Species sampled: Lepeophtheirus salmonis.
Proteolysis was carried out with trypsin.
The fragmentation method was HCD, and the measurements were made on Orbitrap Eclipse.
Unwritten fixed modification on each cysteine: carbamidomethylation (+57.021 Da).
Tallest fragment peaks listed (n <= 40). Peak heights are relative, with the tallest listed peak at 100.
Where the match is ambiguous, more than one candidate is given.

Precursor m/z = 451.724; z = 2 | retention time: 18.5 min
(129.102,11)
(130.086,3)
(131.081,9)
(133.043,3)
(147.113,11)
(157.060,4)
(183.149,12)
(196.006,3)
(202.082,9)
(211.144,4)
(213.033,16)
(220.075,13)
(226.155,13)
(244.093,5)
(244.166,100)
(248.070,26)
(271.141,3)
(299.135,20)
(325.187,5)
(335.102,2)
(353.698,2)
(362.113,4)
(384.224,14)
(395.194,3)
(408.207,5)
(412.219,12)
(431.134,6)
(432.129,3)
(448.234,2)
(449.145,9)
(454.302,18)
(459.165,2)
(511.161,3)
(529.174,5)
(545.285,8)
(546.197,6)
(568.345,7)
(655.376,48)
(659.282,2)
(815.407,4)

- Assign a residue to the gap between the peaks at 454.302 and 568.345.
  Spacing 114.043 -> asparagine (N), residue mass 114.043.

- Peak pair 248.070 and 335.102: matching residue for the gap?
  The separation is 87.032, consistent with serine (S) at residue mass 87.032.

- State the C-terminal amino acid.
  Lysine (K)

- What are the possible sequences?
  SCSNPIPK
Confidence: near certain, 99%
Next best: none

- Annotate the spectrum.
  129.102: y1-18, 130.086: y1-17, 133.043: C(cam) immonium, 147.113: y1, 183.149: int. PI-28, 202.082: int. SN, 211.144: int. PI, 220.075: a2, 226.155: y2-18, 244.166: y2, 248.070: b2, 299.135: int. SNP, 325.187: int. NPI, 335.102: b3, 362.113: int. CSN, 408.207: y7^2, 412.219: int. SNPI, 431.134: b4-18, 449.145: b4, 454.302: y4, 459.165: int. CSNP, 529.174: b5-17, 546.197: b5, 568.345: y5, 655.376: y6, 659.282: b6, 815.407: y7